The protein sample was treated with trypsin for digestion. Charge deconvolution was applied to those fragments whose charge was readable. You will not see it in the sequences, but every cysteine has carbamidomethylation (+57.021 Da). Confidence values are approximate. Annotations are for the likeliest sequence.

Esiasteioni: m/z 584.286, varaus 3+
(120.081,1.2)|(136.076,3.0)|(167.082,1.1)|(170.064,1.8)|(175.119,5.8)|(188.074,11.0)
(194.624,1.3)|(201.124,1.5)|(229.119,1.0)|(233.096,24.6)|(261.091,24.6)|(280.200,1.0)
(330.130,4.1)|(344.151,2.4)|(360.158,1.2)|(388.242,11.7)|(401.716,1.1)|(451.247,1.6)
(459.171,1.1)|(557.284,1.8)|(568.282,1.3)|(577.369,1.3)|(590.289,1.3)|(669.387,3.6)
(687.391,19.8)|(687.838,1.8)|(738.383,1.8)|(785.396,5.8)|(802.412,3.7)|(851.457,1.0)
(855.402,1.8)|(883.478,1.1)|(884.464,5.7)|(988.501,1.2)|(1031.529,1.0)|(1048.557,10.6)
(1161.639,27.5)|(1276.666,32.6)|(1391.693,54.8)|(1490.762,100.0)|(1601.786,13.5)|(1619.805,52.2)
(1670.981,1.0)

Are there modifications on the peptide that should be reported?
No, nothing to report.

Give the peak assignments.
mz,ion
120.081,immonium F
175.119,y1
194.624,y3²⁺
201.124,int(EV-CO)
229.119,int(EV)
233.096,a2
261.091,b2
330.130,int(VDD)
360.158,b3
388.242,y3
401.716,y7²⁺
451.247,y8²⁺
459.171,int(EVDD)
557.284,y5-NH3
669.387,y6-H2O
687.391,y6
687.838,y12-NH3²⁺
785.396,y7-NH3
802.412,y7
883.478,y8-H2O
884.464,y8-NH3
1031.529,y9-NH3
1048.557,y9
1161.639,y10
1276.666,y11
1391.693,y12
1490.762,y13
1601.786,y14-H2O
1619.805,y14

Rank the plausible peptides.
* MEVDDLFVDLADGRR	99%